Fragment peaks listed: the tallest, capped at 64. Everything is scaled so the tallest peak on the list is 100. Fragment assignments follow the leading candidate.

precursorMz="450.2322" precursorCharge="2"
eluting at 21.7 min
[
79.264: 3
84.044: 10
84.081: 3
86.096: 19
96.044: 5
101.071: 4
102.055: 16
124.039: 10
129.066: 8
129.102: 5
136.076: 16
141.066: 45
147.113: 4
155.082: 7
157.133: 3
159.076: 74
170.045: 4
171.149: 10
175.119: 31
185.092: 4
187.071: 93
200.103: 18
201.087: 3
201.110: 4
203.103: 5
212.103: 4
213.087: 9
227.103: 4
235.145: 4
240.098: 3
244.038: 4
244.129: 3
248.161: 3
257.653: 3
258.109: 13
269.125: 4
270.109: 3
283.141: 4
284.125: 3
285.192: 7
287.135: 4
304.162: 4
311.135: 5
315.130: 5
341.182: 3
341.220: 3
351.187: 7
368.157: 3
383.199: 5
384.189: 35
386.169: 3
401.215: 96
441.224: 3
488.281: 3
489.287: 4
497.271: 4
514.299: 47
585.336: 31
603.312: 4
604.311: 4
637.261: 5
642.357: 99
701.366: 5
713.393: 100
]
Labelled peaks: {"y7": 713.393, "y6": 642.357, "y3": 401.215, "b2": 187.071, "a2": 159.076, "y4": 514.299, "y3-NH3": 384.189, "y5": 585.336, "y1": 175.119, "immonium L/I": 86.096, "int. AGA": 200.103, "immonium E": 102.055, "b3": 258.109, "immonium E-H2O": 84.044, "int. AG": 129.066, "b4": 315.130, "y2-NH3": 287.135, "y2": 304.162, "y4-NH3": 497.271, "int. PE": 227.103, "int. AG-CO": 101.071, "int. EA": 201.087, "b5": 386.169, "prec-H2O 2+": 441.224, "b3-H2O": 240.098, "y4 2+": 257.653, "b5-H2O": 368.157}
First choice: GEAGALPER
How sure: near certain
PTMs: none
Molecular formula: C37H62N12O14
Calculated monoisotopic mass: 898.4508 Da
Precursor mass error: -1.1 ppm
Share of listed intensity explained: 77%
Backbone bonds with an ion: 7 of 8
Measured neutral mass: 898.450 Da

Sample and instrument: Sampled organism(s): Arabidopsis thaliana. Conditions of this sample: genotype: DCS3 overexpression (HA tag); treatment: immunoprecipitation bait DCS3 (HA tag). The digesting enzyme was trypsin. Peptides were fragmented with HCD and the spectra were recorded on Orbitrap Fusion.